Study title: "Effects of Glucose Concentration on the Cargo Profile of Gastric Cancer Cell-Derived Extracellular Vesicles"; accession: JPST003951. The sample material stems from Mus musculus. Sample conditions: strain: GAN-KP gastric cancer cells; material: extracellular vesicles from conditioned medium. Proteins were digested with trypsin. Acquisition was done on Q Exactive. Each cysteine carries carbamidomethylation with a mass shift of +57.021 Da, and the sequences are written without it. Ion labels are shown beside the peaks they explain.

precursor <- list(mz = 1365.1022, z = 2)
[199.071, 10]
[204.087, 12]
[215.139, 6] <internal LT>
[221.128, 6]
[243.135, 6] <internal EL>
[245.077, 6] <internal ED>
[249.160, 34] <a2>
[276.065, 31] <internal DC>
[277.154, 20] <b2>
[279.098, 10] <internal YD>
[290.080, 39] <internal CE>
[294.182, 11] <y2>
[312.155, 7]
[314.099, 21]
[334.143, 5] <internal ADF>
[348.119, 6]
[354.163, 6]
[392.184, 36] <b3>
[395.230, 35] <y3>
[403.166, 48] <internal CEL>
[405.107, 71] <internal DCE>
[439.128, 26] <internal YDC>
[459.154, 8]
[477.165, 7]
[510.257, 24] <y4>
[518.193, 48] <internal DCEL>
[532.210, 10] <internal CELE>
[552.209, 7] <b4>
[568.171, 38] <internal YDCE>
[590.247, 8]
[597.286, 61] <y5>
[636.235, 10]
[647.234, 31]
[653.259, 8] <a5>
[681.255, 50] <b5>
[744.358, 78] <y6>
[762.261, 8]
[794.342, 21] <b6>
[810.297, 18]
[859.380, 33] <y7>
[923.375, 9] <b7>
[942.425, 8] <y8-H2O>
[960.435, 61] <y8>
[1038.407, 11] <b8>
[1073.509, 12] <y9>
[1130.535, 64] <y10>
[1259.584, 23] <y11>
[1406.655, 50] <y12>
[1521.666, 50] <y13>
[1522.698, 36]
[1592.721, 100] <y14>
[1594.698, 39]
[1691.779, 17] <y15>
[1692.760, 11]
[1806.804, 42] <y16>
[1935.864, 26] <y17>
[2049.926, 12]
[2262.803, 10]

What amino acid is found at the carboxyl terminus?
Lysine (K)

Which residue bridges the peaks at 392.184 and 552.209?
The spacing comes out at 160.025. That corresponds to cysteine (C) with carbamidomethylation, residue mass 160.031.

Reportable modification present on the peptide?
The answer is no.

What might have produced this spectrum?
1. IYDCELEDVADFEGLTDFSDTFK, probability 0.99

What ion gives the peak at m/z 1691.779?
m/z: 1691.779 | Ion: y15 | Description: the last 15 residues (VADFEGLTDFSDTFK), charge 1+

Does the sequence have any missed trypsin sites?
No missed cleavages.

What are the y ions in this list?
y2, y3, y4, y5, y6, y7, y8, y9, y10, y11, y12, y13, y14, y15, y16 and y17.